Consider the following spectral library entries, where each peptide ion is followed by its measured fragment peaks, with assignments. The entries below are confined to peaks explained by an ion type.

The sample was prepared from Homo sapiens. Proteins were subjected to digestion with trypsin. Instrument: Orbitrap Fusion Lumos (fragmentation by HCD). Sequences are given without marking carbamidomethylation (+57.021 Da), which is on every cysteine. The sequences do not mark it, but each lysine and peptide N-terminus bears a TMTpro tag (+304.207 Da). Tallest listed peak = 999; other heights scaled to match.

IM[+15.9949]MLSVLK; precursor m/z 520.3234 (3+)
<peaks>
- pic 305.2144 / 89 [cleaved tag]
- pic 418.2987 / 379 [b1]
- pic 451.3200 / 999 [y1]
- pic 564.4041 / 839 [y2]
- pic 565.3345 / 742 [b2]
- pic 663.4721 / 113 [y3]
- pic 668.3799 / 122 [a3]
- pic 696.3744 / 726 [b3]
- pic 750.5048 / 291 [y4]
- pic 809.4565 / 116 [b4]
- pic 878.4811 / 357 [b5-H2O]
- pic 896.4896 / 159 [b5]
</peaks>
Posterior probability: 99%

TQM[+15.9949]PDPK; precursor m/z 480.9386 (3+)
<peaks>
- pic 185.0921 / 81 [internal PD-CO]
- pic 213.0870 / 282 [internal PD]
- pic 245.0956 / 11 [internal M[+15.9949]P]
- pic 274.6904 / 193 [y2++]
- pic 305.2148 / 67 [cleaved tag]
- pic 360.1226 / 20 [internal M[+15.9949]PD]
- pic 378.2678 / 18 [a1]
- pic 406.2628 / 210 [b1]
- pic 451.3208 / 223 [y1]
- pic 459.6068 / 20 [prec-CH4SO+++]
- pic 506.3269 / 56 [a2]
- pic 516.3109 / 90 [b2-H2O]
- pic 534.3214 / 741 [b2]
- pic 548.3732 / 999 [y2]
- pic 617.3588 / 110 [b3-CH4SO]
- pic 663.4008 / 36 [y3]
- pic 664.3313 / 17 [b3-NH3]
- pic 681.3571 / 164 [b3]
- pic 760.4532 / 70 [y4]
- pic 829.4382 / 36 [b5-CH4SO]
- pic 893.4365 / 11 [b5]
</peaks>
Posterior probability: 99%

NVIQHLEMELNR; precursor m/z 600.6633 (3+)
<peaks>
- pic 110.0713 / 636 [immonium H]
- pic 158.0923 / 34 [y1-NH3]
- pic 175.1188 / 169 [y1]
- pic 215.1388 / 26 [internal LE-CO]
- pic 223.1550 / 67 [internal HL-CO]
- pic 243.1339 / 24 [internal LE]
- pic 251.1501 / 78 [internal HL]
- pic 261.0901 / 19 [internal EM]
- pic 266.1244 / 21 [internal QH]
- pic 272.1351 / 62 [y2-NH3]
- pic 289.1617 / 46 [y2]
- pic 305.2142 / 40 [cleaved tag]
- pic 362.1819 / 45 [internal HLE-H2O]
- pic 379.2086 / 22 [internal IQH]
- pic 380.1923 / 23 [internal HLE]
- pic 385.2192 / 30 [y3-NH3]
- pic 390.1324 / 25 [internal EME]
- pic 402.2456 / 150 [y3]
- pic 419.2575 / 375 [b1]
- pic 440.2539 / 38 [b5-NH3++]
- pic 448.7673 / 229 [b5++]
- pic 490.3310 / 142 [a2]
- pic 503.2164 / 22 [internal LEME]
- pic 505.3089 / 65 [b6++]
- pic 518.3259 / 999 [b2]
- pic 521.2606 / 137 [y8++]
- pic 531.2881 / 82 [y4]
- pic 569.8306 / 135 [b7++]
- pic 576.2844 / 50 [y9-H2O++]
- pic 594.9876 / 55 [prec-NH3+++]
- pic 603.4150 / 60 [a3]
- pic 631.4098 / 598 [b3]
- pic 635.3506 / 36 [b8++]
- pic 645.3021 / 18 [y5-NH3]
- pic 662.3282 / 362 [y5]
- pic 699.8723 / 52 [b9++]
- pic 731.4732 / 76 [a4]
- pic 759.4682 / 856 [b4]
- pic 773.3597 / 103 [y6-H2O]
- pic 774.3489 / 35 [y6-NH3]
- pic 791.3707 / 842 [y6]
- pic 887.4290 / 36 [y7-NH3]
- pic 896.5275 / 25 [b5]
- pic 904.4542 / 829 [y7]
- pic 1023.5011 / 18 [y8-H2O]
- pic 1024.4883 / 44 [y8-NH3]
- pic 1041.5127 / 510 [y8]
- pic 1151.5603 / 42 [y9-H2O]
- pic 1152.5460 / 136 [y9-NH3]
- pic 1169.5708 / 239 [y9]
- pic 1282.6550 / 97 [y10]
- pic 1381.7236 / 18 [y11]
</peaks>
Posterior probability: 99%